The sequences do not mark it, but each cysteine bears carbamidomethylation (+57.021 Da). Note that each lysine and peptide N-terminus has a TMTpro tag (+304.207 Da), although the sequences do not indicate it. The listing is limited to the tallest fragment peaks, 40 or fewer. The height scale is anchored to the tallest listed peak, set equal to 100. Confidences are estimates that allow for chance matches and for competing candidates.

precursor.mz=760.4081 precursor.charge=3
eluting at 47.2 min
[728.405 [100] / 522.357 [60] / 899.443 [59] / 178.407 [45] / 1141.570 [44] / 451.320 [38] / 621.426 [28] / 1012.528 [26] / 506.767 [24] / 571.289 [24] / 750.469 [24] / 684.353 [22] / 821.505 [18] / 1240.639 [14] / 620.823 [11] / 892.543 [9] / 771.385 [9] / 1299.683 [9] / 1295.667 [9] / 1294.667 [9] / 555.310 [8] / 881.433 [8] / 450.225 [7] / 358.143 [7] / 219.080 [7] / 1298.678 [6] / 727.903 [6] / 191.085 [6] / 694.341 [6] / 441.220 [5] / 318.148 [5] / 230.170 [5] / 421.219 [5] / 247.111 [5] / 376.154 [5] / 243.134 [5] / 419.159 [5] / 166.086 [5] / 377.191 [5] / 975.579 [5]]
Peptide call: SYESQIEVM(+15.99)AAEVAK (confidence 99%)
PTMs: oxidation on M9
Monoisotopic mass: 2278.2012 Da
Mass error: +0.6 ppm
Share of listed intensity explained: 60%
Cleavages seen: 13 of 14
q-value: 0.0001
Protein: Structural maintenance of chromosomes protein 2 (SMC2, O95347)
Neutral mass: 2278.202 Da
Stretches of unproven order: S1-Y2
Annotation: 451.320 y1+, 522.357 y2+, 621.426 y3+, 750.469 y4+, 821.505 y5+, 892.543 y6+, 555.310 b2+, 684.353 b3+, 771.385 b4+, 899.443 b5+, 1012.528 b6+, 1141.570 b7+, 1240.639 b8+, 975.579 y7-CH4SO+, 881.433 b5-H2O+, 191.085 int. M(+15.99)A-CO, 219.080 int. M(+15.99)A, 243.134 int. IE, 247.111 int. VM(+15.99), 318.148 int. VM(+15.99)A, 358.143 int. EVM(+15.99)-H2O, 376.154 int. EVM(+15.99), 419.159 int. M(+15.99)AAE

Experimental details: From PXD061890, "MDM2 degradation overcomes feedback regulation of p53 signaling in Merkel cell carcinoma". Organism of origin: Homo sapiens. The study tests whether degrading MDM2 (KTX-049, KT-253) activates p53 more potently than inhibiting it (DS-3032) in Merkel cell carcinoma. In this dataset, virus-positive MCC cell lines MKL-1 and WaGa were treated in triplicate with DMSO, KTX-049 or DS-3032 for 1 or 24 h. Their proteomes were profiled by TMT multiplexing, with each run being one fraction of a cell-line plex. Cleavage enzyme: trypsin. Instrument: Orbitrap Fusion Lumos; fragmentation: HCD.